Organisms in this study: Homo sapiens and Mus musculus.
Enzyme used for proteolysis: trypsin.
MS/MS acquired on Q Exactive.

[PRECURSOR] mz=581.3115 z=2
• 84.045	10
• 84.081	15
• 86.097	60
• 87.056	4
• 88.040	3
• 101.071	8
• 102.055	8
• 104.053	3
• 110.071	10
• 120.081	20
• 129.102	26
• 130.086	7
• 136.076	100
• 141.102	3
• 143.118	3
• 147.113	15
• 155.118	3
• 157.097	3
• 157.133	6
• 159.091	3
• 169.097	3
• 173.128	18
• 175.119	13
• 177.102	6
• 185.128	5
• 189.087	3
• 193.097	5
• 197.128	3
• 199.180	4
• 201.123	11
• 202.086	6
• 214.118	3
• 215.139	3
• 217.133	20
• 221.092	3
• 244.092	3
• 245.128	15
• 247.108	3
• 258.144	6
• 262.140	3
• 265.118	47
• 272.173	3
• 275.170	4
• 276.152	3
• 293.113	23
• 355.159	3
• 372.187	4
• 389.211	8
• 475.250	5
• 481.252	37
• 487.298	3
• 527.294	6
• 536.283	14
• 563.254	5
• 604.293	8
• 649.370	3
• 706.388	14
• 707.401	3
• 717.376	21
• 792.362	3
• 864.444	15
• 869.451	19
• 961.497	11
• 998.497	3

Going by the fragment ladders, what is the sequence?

The precursor ion (m/z 581.3115, charge 2+) has a neutral mass of 1160.608 Da.

Reading from the C-terminal end, the y series starts at water plus a proton (19.018):
y1 147.113: +128.095 = K
y2 262.140: +115.027 = D
y4 475.250: +213.110 = possibly G + R, or N + V (order not shown)
y5 604.293: +129.043 = E
y6 717.376: +113.083 = L/I
y7 864.444: +147.068 = F
y8 961.497: +97.053 = P
Remaining mass between the last y ion and MH+: 200.12 = possibly L/I + S, or T + V (order not shown)

Reading, N- to C-terminus: <200.12>PFLE<213.110>DK (unresolved stretches are given as masses). Any L could be I.

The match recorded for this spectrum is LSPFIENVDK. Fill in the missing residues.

200.12 Da is LS, whose residues add up to 200.116.
213.110 Da is NV, whose residues add up to 213.111.
The peptide's calculated mass is 1160.608 Da.

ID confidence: 0.99
Annotated peaks: 147.11: y1+; 262.14: y2+; 475.25: y4+; 604.29: y5+; 717.38: y6+; 864.44: y7+; 961.50: y8+; 481.25: y8++; 201.12: b2+; 129.10: y1-H2O+; 130.09: y1-NH3+; 173.13: a2+; 84.05: E-H2O immonium; 84.08: K-NH3 immonium; 86.10: L/I immonium; 87.06: N immonium; 88.04: D immonium; 102.06: E immonium; 120.08: F immonium
Another precursor seems to contribute: YEYGIFNQK/2 at m/z 581.28, with 275.17: y2+; 293.11: b2+; 389.21: y3+; 536.28: y4+; 649.37: y5+; 706.39: y6+; 869.45: y7+; 998.50: y8+